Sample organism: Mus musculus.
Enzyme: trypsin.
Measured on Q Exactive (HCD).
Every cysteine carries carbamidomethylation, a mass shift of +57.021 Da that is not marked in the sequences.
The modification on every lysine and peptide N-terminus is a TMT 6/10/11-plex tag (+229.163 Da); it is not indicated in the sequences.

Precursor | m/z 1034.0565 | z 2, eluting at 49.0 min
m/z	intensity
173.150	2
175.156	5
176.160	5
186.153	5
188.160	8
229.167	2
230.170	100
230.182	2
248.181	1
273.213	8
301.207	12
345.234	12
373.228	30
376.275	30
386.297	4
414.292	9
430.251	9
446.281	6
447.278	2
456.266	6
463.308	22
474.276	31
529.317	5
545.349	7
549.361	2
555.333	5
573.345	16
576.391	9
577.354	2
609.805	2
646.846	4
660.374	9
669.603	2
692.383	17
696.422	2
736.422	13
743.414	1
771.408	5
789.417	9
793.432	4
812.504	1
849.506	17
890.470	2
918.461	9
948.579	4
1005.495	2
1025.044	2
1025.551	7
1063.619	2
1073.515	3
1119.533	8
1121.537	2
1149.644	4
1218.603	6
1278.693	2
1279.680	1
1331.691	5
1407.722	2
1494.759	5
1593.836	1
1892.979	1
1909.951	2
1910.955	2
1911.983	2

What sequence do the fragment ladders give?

The precursor at m/z 1034.0565 with charge 2+ has a neutral mass of 2066.098 Da.

y series | from C-terminus | start H2O + H+ (19.018):
y1 376.275: +357.257 = K(+229.16)
y2 463.308: +87.033 = S
y3 576.391: +113.083 = L/I
y4 736.422: +160.031 = C(+57.02)
y5 849.506: +113.084 = L/I
y6 948.579: +99.073 = V
y8 1149.644: +201.065 = possibly N + S
y9 1278.693: +129.049 = E
y10 1407.722: +129.029 = E
y11 1494.759: +87.037 = S
y12 1593.836: +99.077 = V
Remaining mass between the last y ion and MH+: 473.27 = possibly F + P, or L/I + M, or M(+15.99) + P, after taking off the terminal +229.16

Series: b; read from: N-terminus; start: a proton (1.007):
b1 373.228: +372.221 = E(+14.02) with the terminal +229.16
b2 474.276: +101.048 = T
b3 573.345: +99.069 = V
b4 660.374: +87.029 = S
b5 789.417: +129.043 = E
b6 918.461: +129.044 = E
b7 1005.495: +87.034 = S
b8 1119.533: +114.038 = N
b9 1218.603: +99.070 = V
b10 1331.691: +113.088 = L/I

With a calculated mass of 2066.097 Da, E(me)TVSEESNVLCLSK is the matched peptide. The mass differences alone cannot distinguish L from I.

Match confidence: strong, 90%
Peak annotations: 376.275 -> y1 | 463.308 -> y2 | 576.391 -> y3 | 736.422 -> y4 | 849.506 -> y5 | 948.579 -> y6 | 1149.644 -> y8 | 1278.693 -> y9 | 1407.722 -> y10 | 1494.759 -> y11 | 1593.836 -> y12 | 373.228 -> b1 | 474.276 -> b2 | 573.345 -> b3 | 660.374 -> b4 | 789.417 -> b5 | 918.461 -> b6 | 1005.495 -> b7 | 1119.533 -> b8 | 1218.603 -> b9 | 1331.691 -> b10 | 456.266 -> b2-H2O | 555.333 -> b3-H2O | 771.408 -> b5-H2O | 345.234 -> a1 | 446.281 -> a2 | 545.349 -> a3 | 890.470 -> a6 | 1025.044 -> precursor-H2O++ | 1025.551 -> precursor-NH3++ | 230.170 -> cleaved tag